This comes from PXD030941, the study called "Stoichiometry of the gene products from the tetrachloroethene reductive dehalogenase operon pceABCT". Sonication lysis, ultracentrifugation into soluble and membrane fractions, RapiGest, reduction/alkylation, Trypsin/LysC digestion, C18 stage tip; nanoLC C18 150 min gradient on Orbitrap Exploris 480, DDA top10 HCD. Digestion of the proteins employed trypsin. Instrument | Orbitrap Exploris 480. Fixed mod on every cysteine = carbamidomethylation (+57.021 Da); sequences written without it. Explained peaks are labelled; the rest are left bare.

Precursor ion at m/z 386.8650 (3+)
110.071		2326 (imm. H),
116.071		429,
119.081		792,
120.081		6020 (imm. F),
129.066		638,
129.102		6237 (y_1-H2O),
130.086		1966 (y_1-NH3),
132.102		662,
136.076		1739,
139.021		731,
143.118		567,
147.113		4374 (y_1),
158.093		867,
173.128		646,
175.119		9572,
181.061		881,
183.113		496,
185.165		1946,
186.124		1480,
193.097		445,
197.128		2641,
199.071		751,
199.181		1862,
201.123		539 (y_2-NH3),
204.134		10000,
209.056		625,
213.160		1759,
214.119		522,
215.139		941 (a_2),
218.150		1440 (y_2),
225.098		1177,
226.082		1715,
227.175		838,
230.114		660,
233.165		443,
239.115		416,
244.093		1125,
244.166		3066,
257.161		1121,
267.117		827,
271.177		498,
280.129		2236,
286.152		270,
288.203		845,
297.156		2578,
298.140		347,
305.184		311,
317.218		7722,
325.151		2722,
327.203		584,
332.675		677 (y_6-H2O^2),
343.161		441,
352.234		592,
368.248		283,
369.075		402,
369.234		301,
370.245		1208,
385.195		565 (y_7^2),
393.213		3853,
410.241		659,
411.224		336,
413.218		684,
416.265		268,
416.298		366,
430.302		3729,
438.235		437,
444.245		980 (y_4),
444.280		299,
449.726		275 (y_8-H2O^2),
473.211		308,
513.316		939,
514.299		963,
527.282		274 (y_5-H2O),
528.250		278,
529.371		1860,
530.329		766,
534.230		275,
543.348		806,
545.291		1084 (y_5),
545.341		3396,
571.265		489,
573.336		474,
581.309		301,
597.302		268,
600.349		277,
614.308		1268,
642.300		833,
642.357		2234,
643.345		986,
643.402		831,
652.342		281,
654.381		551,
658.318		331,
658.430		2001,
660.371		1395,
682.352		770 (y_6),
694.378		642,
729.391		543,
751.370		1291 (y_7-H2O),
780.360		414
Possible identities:
1. ELFSHTPEAK	0.99
Mods: none
Chemical formula: C52H79N13O17
Error: +1.3 ppm
Explained intensity: 22%
Bond coverage: 6 of 9
Order not fixed by the main ion series: E1-F3, P7-E8